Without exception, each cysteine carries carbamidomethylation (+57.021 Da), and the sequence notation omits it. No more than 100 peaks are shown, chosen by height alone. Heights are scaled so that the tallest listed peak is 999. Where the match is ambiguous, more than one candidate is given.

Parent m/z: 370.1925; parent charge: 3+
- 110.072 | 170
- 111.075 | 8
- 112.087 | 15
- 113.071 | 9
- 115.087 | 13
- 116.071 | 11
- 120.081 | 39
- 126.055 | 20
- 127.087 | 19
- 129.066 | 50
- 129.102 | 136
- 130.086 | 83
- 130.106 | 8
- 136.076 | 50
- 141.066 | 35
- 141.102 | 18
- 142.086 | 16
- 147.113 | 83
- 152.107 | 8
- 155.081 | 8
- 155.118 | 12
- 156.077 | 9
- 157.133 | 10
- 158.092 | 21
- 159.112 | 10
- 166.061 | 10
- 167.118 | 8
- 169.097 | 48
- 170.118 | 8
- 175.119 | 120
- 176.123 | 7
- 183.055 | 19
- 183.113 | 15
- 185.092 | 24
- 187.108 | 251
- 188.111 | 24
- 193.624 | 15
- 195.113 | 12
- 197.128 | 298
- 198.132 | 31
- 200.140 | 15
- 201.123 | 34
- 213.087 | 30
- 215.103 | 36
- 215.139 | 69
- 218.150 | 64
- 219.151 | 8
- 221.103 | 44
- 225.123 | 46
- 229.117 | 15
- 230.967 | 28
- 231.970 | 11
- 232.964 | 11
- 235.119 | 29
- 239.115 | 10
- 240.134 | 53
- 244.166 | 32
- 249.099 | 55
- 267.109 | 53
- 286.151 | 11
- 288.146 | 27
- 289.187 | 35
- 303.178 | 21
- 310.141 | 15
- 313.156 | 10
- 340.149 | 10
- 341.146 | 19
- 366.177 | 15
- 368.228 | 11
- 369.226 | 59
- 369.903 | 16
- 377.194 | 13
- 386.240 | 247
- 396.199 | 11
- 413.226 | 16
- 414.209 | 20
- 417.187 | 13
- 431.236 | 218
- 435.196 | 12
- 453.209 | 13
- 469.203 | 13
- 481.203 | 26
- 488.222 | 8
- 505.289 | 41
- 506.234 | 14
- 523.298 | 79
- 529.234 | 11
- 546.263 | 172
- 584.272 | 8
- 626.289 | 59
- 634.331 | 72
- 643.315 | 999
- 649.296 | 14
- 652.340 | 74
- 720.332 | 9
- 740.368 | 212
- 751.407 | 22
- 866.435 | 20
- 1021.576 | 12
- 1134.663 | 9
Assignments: y1+ +K at 147.113, y2+ +A at 218.150, y3+ +A at 289.187, y4+ +P at 386.240, y4++ at 193.624, y5+ +H at 523.298, y6+ +E at 652.340, y7+ +V at 751.407, y8+ +D at 866.435, y1-H2O+ at 129.102, y1-NH3+ at 130.086, y2-H2O+ at 200.140, y2-NH3+ at 201.123, y4-H2O+ at 368.228, y6-H2O+ at 634.331, b2-H2O+ at 225.123, b3-H2O+ at 340.149, a2+ at 215.139, internal PAA at 240.134, internal VEH at 366.177, internal HPAA at 377.194, internal EHPA at 435.196, internal DVEH at 481.203, imm. H at 110.072, imm. H 13C at 111.075, y1-H2O+ 13C at 130.106, y2+ 13C at 219.151
Candidate: ELDVEHPAAK
Confidence in the match: confident
Modified residues: none; Elemental formula: C48H77N13O17; Mass error: -0.3 ppm; Share of listed intensity explained: 28%

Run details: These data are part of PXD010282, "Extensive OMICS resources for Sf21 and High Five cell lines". Organisms in this study: Spodoptera frugiperda and Trichoplusia ni. The sample: strain: Sf21; material: cells; extract: tryptic peptides, high pH reversed-phase prefractionated; method: MaxQuant Andromeda peak list, HCD FTMS. Digestion enzyme: trypsin. Charge deconvolution was applied to those fragments whose charge was readable.